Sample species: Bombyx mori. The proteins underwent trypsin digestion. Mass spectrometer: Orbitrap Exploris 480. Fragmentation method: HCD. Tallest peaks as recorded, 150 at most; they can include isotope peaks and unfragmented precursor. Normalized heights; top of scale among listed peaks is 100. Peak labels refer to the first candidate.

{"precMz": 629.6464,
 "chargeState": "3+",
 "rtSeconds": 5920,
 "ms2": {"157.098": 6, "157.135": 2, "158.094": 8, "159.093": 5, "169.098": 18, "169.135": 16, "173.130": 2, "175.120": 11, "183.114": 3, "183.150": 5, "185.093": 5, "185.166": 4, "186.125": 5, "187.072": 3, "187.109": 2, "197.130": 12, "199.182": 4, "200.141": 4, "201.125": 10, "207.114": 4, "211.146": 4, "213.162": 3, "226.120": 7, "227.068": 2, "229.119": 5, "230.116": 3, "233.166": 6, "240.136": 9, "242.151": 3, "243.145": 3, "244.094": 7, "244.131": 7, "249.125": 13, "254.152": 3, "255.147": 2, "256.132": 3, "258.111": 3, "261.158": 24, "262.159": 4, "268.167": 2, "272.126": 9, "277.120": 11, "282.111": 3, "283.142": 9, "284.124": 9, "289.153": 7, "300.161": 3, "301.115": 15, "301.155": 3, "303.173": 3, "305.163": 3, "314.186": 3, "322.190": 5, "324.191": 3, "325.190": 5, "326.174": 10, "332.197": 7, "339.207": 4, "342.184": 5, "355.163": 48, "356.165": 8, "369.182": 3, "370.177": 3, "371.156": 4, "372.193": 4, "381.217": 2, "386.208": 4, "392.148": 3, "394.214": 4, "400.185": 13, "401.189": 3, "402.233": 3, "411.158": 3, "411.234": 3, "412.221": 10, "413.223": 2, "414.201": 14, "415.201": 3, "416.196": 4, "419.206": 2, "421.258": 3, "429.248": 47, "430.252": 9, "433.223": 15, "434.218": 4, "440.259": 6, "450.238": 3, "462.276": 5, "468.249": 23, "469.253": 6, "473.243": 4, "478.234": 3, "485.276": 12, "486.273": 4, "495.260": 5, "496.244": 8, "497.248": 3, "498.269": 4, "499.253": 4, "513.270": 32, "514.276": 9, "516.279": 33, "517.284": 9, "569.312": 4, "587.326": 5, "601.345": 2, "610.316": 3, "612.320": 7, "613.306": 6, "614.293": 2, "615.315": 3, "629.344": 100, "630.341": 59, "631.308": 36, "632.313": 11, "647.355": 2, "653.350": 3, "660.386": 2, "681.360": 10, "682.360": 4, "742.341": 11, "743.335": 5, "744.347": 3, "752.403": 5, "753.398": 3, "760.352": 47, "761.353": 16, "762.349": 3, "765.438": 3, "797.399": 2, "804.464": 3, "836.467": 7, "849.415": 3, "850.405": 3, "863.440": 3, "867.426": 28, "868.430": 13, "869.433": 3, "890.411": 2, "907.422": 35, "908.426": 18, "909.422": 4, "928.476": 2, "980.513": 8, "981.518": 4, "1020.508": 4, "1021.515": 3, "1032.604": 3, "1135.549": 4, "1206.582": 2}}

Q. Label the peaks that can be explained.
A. y2 = 261.158, y3 = 332.197, y4 = 429.248, y5 = 516.279, y6 = 631.308, y7 = 760.352, y8 = 907.422, y9 = 1020.508, y11 = 1206.582, b2 = 157.098, b3 = 272.126, b4 = 400.185, b5 = 513.270, b7 = 681.360, b8 = 752.403, b9 = 867.426, b10 = 980.513, y2-H2O = 243.145, y3-H2O = 314.186, y4-NH3 = 412.221, y5-H2O = 498.269, y5-NH3 = 499.253, y7-H2O = 742.341, b5-H2O = 495.260, b5-NH3 = 496.244, b9-H2O = 849.415, b9-NH3 = 850.405, a3 = 244.131, a4 = 372.193, a5 = 485.276, internal-PA = 169.098, internal-LP-CO = 183.150, internal-SP = 185.093, internal-AD = 187.072, internal-DL-CO = 201.125, internal-LP = 211.146, internal-DL = 229.119, internal-PAA = 240.136, internal-QL = 242.151, internal-DQ = 244.094, internal-FE-CO = 249.125, internal-SPA = 256.132, internal-AAD = 258.111, internal-FE = 277.120, internal-PAN = 283.142, internal-GDQ = 301.115, internal-QLP = 339.207, internal-PAAD = 355.163, internal-SPAN = 370.177, internal-DSPA = 371.156, internal-FED = 392.148, internal-GDQL = 414.201, internal-PAADL = 468.249, internal-PAADLF = 615.315, y2 isotope = 262.159, internal-PAAD isotope = 356.165, b4 isotope = 401.189, y4-NH3 isotope = 413.223, internal-GDQL isotope = 415.201, y4 isotope = 430.252, internal-PAADL isotope = 469.253, b5-NH3 isotope = 497.248, b5 isotope = 514.276, y5 isotope = 517.284, y6 isotope = 632.313, b7 isotope = 682.360, y7 isotope = 761.353, b9 isotope = 868.430, b9 2nd isotope = 869.433, y8 isotope = 908.426, y8 2nd isotope = 909.422, b10 isotope = 981.518, y9 isotope = 1021.515

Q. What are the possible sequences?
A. VGDQLPAADLFEDSPANK - 99%

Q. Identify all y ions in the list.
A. y2, y3, y4, y5, y6, y7, y8, y9 and y11.

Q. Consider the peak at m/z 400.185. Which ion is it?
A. m/z 400.185 corresponds to b4, i.e. the first 4 residues (VGDQ), charge 1+.

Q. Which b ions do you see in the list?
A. b2, b3, b4, b5, b7, b8, b9 and b10.

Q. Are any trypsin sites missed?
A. None were missed.